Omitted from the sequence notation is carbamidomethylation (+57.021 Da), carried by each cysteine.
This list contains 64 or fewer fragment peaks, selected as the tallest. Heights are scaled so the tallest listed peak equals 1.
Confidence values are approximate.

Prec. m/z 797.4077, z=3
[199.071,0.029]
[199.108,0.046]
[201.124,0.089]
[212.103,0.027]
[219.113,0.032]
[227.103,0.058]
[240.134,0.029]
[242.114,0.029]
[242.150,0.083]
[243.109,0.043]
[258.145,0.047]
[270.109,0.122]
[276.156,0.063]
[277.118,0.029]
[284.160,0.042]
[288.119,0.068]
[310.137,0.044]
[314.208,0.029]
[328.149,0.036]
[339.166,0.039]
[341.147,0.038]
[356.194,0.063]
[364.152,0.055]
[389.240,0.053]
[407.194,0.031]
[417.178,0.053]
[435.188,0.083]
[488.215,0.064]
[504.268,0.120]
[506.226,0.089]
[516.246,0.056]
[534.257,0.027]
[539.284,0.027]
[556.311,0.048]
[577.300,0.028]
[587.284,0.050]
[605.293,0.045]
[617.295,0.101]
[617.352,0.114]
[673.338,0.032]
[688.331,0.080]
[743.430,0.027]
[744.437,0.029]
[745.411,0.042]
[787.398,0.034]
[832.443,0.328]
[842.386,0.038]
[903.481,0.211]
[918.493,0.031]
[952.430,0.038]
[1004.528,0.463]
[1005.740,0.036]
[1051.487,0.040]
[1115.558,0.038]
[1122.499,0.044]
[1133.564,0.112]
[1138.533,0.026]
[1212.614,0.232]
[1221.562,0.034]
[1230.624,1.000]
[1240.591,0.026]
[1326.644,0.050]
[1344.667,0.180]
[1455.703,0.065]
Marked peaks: 276.16 -> y2 +EK, 389.24 -> y3 +I, 504.27 -> y4 +D, 617.35 -> y5 +I, 745.41 -> y6 +Q, 832.44 -> y7 +S, 903.48 -> y8 +A, 1004.53 -> y9 +T, 1133.56 -> y10 +E, 1230.62 -> y11 +P, 1344.67 -> y12 +N, 288.12 -> b3 +ASE, 435.19 -> b4 +F, 506.23 -> b5 +A, 605.29 -> b6 +V, 918.49 -> b9 +SLL, 258.15 -> y2-H2O, 1115.56 -> y10-H2O, 1212.61 -> y11-H2O, 1455.70 -> y13-NH3, 270.11 -> b3-H2O, 417.18 -> b4-H2O, 488.22 -> b5-H2O, 587.28 -> b6-H2O, 787.40 -> b8-H2O, 407.19 -> a4, 577.30 -> a6, 199.11 -> int. PE-CO, 201.12 -> int. SL, 212.10 -> int. NP, 219.11 -> int. FA, 227.10 -> int. PE, 242.15 -> int. LQ, 243.11 -> int. QN, 277.12 -> int. EF, 314.21 -> int. SLL, 328.15 -> int. PET, 341.15 -> int. NPE, 356.19 -> int. LQN, 364.15 -> int. SEF
Candidate: ASEFAVSLLQNPETASQIDIEK
Match probability: 0.99
Modified residues: none; Molecular formula: C104H168N26O38; Monoisotopic mass: 2389.2013 Da; Error: -0.0 ppm; Intensity explained: 82%; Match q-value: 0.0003; Protein: Clathrin heavy chain (CHC1, P22137); Residues the ladder does not order: A1-E3, S7-L9, E21-K22

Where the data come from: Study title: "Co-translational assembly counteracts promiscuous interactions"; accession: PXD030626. Organism(s): Saccharomyces cerevisiae. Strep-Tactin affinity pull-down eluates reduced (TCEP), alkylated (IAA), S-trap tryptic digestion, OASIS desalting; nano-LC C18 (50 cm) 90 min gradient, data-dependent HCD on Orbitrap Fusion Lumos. Conditions of this sample: material: affinity pull-down eluate. The protease used was trypsin. Tandem mass spectra were obtained on Orbitrap Fusion Lumos. Processing: isotope clusters collapsed and converted to charge 1; other peaks left as measured.